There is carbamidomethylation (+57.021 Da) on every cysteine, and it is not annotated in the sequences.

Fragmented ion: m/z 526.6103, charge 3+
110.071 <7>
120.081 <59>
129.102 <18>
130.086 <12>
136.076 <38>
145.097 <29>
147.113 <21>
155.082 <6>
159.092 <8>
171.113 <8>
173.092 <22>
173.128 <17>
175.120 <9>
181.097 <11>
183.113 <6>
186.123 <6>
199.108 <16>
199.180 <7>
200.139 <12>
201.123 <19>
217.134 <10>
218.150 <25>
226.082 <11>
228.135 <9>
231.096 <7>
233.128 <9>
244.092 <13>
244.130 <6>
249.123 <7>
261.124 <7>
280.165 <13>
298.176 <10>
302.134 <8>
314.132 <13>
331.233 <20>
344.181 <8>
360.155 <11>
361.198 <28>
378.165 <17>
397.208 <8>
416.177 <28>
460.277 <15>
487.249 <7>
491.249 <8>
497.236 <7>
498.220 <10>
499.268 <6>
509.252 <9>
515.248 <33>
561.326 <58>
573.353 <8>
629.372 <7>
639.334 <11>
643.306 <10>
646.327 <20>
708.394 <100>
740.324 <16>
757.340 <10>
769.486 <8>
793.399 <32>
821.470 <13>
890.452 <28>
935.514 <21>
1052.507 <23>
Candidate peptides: {"TAENVQNLFTEIAK": "99%"}
PTMs: none | Chemical formula: C69H112N18O24 | Precursor mass error: -0.4 ppm | Backbone bonds with an ion: 12 of 13 | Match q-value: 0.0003 | Protein: GTP-binding protein ypt5 (SMACR_01582, A0A8S9A339) | Position in protein: 170-183 | Precursor neutral mass: 1576.809 Da | Order not fixed by the main ion series: T1-A2
Annotated peaks: 147.113 y1+; 218.150 y2+; 331.233 y3+; 460.277 y4+; 561.326 y5+; 708.394 y6+; 821.470 y7+; 935.514 y8+; 173.092 b2+; 302.134 b3+; 416.177 b4+; 515.248 b5+; 643.306 b6+; 757.340 b7+; 129.102 y1-H2O+; 130.086 y1-NH3+; 200.139 y2-H2O+; 201.123 y2-NH3+; 155.082 b2-H2O+; 497.236 b5-H2O+; 498.220 b5-NH3+; 740.324 b7-NH3+; 145.097 a2+; 487.249 a5+; 226.082 internal-EN-H2O; 228.135 internal-VQ; 231.096 internal-TE; 244.092 internal-EN; 249.123 internal-FT; 344.181 internal-TEI; 360.155 internal-FTE-H2O; 378.165 internal-FTE; 491.249 internal-LFTE; 120.081 immonium F

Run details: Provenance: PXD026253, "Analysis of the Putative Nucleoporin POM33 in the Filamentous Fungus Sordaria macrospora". The sample was sourced from Sordaria macrospora. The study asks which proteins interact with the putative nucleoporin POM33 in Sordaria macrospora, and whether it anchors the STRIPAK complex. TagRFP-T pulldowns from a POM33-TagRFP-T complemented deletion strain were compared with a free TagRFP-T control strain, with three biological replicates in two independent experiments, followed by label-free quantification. Recorded for this sample: material: mycelium; medium: biomalt maize medium (BMM), liquid; time: 3 days growth; extract: anti-TagRFP-T pulldown, in-gel tryptic digest. Proteins were digested with trypsin. Spectra were acquired on Q Exactive HF. Fragments with a clear isotope pattern were recalculated as singly charged ions.